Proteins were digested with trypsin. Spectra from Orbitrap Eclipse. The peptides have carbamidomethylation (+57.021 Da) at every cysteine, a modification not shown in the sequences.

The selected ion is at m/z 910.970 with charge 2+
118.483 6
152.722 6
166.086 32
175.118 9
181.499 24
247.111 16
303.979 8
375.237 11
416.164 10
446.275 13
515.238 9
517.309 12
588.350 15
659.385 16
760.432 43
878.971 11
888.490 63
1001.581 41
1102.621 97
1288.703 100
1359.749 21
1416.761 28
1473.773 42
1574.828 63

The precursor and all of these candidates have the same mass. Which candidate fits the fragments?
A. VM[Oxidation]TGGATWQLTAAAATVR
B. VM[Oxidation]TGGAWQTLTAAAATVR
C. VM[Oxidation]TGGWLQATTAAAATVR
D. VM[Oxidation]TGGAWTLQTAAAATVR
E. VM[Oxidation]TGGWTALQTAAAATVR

VM[Oxidation]TGGAWTLQTAAAATVR, labeled D.

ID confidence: 99%
Fragment ions: 175.118 (y1), 247.111 (b2), 375.237 (y3), 446.275 (y4), 517.309 (y5), 588.350 (y6), 659.385 (y7), 760.432 (y8), 878.971 (precursor-64^2+), 888.490 (y9), 1001.581 (y10), 1102.621 (y11), 1288.703 (y12), 1359.749 (y13), 1416.761 (y14), 1473.773 (y15), 1574.828 (y16)